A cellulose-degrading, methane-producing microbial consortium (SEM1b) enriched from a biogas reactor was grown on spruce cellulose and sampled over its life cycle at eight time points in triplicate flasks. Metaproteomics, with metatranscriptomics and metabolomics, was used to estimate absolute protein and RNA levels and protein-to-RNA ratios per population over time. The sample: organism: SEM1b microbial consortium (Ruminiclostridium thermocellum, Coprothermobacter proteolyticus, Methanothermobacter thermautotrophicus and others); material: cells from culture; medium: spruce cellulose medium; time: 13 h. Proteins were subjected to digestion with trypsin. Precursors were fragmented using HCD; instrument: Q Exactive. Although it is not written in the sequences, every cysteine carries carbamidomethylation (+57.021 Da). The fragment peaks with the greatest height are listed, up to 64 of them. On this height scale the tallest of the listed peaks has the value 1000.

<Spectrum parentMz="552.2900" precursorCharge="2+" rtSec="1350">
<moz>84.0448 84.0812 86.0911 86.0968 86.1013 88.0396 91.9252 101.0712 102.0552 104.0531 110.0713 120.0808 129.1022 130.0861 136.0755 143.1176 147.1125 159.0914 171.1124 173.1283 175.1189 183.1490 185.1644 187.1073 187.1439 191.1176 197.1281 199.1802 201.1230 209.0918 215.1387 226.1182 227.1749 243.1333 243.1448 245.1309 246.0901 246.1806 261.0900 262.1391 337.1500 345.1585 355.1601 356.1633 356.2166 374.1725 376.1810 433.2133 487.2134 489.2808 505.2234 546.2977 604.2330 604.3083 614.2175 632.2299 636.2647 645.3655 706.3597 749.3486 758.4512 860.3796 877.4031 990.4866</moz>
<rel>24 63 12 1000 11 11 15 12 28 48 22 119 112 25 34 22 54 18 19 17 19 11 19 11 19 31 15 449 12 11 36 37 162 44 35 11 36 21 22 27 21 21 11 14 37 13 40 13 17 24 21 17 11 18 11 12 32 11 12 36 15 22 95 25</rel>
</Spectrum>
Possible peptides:
1) ILGTDDGWVK [almost certain]
Modifications: none
Molecular formula: C50H78N12O16
Explained intensity: 66%
Backbone bonds with an ion: 6 of 9
Neutral mass: 1102.565 Da
Residues the ladder does not order: G3-D5, G7-W8
Annotation: K-NH3 immonium 84.0812, L/I immonium 86.0968, D immonium 88.0396, y1-H2O 129.1022, y1-NH3 130.0861, int LG-CO 143.1176, y1 147.1125, W immonium 159.0914, int LG 171.1124, a2 199.1802, b2 227.1749, y2 246.1806, y4 489.2808, y5 604.3083, y8-NH3 860.3796, y8 877.4031, y9 990.4866